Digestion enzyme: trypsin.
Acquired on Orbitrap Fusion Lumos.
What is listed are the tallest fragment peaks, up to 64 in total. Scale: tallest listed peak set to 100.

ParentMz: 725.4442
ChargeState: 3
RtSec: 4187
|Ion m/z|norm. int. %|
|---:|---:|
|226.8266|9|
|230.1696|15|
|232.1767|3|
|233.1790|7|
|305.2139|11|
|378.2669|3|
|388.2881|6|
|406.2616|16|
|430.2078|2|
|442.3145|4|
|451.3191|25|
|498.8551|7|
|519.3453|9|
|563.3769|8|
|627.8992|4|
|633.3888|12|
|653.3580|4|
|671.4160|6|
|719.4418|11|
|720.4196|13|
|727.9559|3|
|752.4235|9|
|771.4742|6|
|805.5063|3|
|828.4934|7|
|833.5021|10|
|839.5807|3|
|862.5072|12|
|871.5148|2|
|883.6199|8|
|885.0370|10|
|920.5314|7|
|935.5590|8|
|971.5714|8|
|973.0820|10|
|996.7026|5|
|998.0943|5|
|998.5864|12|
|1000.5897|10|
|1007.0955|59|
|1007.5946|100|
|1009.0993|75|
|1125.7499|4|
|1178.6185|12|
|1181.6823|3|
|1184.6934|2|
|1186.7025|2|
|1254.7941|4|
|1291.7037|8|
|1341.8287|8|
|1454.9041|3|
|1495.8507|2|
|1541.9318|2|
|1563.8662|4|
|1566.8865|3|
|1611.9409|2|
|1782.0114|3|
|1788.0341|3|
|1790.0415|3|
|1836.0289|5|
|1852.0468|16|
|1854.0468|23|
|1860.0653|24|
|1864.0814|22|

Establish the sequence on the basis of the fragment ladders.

Precursor: m/z 725.4442; charge: 3+; neutral mass: 2173.311 Da.

We read the y series from the C-terminus, starting from water plus a proton (19.018):
y1 451.3191: +432.3013 = K(+304.21)
y2 883.6199: +432.3008 = K(+304.21)
y3 996.7026: +113.0827 = L/I
y4 1125.7499: +129.0473 = E
y5 1254.7941: +129.0442 = E
y6 1341.8287: +87.0346 = S
y7 1454.9041: +113.0754 = L/I
y8 1541.9318: +87.0277 = S
Gap between the last y ion and the whole peptide (MH+): 632.39 = a gap (residues unknown)

In the b series, reading runs from the N-terminus and begins at a proton (1.007):
b1 406.2616: +405.2543 = T with the terminal +304.21
b2 519.3453: +113.0837 = L/I
b3 633.3888: +114.0435 = N
b4 720.4196: +87.0308 = S
b5 833.5021: +113.0825 = L/I
b6 920.5314: +87.0293 = S
b8 1178.6185: +258.0871 = possibly E + E
b9 1291.7037: +113.0852 = L/I
From the last b ion to the whole peptide (MH+ - H2O): 864.60 = possibly K(+304.21) + K(+304.21)

We match the spectrum to [+304.2071]-TLNSLSEELK[+304.2071]K[+304.2071], calculated mass 2173.314 Da. The steps do not tell L from I, so the letters chosen there are not shown by the ladders.

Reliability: near certain, 99%
Fragment matches:
- 451.3191: y1
- 883.6199: y2
- 442.3145: y2++
- 996.7026: y3
- 498.8551: y3++
- 1125.7499: y4
- 563.3769: y4++
- 1254.7941: y5
- 627.8992: y5++
- 1341.8287: y6
- 671.4160: y6++
- 1454.9041: y7
- 727.9559: y7++
- 1541.9318: y8
- 771.4742: y8++
- 828.4934: y9++
- 885.0370: y10++
- 406.2616: b1
- 519.3453: b2
- 633.3888: b3
- 720.4196: b4
- 833.5021: b5
- 920.5314: b6
- 1178.6185: b8
- 1291.7037: b9
- 862.5072: b10++
- 378.2669: a1
- 805.5063: a5
- 719.4418: prec-H2O+++
- 305.2139: cleaved tag